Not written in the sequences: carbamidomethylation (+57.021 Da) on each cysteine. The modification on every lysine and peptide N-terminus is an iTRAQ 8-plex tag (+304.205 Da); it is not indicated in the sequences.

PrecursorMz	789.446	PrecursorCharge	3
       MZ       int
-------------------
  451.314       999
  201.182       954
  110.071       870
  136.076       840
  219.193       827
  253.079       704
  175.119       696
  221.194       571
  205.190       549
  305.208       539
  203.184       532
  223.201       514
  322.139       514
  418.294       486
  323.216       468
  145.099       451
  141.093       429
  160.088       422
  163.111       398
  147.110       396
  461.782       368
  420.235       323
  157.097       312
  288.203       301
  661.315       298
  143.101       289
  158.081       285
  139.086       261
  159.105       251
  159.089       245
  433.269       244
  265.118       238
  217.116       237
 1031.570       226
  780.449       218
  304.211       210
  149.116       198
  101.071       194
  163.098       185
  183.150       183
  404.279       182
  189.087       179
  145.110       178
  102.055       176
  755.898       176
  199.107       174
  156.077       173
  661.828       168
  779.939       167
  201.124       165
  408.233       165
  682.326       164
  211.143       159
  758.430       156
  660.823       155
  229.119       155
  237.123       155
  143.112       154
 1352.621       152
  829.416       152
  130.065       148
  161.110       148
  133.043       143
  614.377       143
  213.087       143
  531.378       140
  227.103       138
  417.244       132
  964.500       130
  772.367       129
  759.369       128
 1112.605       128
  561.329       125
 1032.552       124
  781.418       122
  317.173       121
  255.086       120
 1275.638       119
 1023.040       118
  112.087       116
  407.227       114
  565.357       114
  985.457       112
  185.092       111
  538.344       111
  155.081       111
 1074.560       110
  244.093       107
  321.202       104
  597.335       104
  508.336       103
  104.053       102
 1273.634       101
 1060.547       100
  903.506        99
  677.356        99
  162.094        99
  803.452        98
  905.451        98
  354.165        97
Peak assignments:
- y1 +K, 451.314
- y2(2+) +R, 304.211
- y5(2+) +LSD, 461.782
- y8(2+) +GVD, 597.335
- y13(2+), 903.506
- b1 +Q, 433.269
- b2 +Q, 561.329
- b4 +LE, 803.452
- b6 +QE, 1060.547
- a6, 1032.552
- imm Q, 101.071
- imm E, 102.055
- imm R-NH3, 112.087
- intact tag, 305.208
Interpretation: QQLEQELGVDLSDRK (high)
Modifications: only the fixed ones
Calculated mass: 2365.3063 Da
Backbone bonds with an ion: 8 of 14
From protein: Activation factor subunit spp27 (C7M84_007448, A0A423TC50)

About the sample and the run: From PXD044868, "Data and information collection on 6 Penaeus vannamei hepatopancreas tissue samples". Source organism: Penaeus vannamei. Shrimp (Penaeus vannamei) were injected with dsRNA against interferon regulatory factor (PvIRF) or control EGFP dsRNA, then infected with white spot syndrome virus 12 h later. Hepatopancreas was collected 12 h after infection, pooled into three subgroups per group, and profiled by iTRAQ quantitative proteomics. The proteins had been digested by trypsin. The spectra were recorded on Q Exactive HF.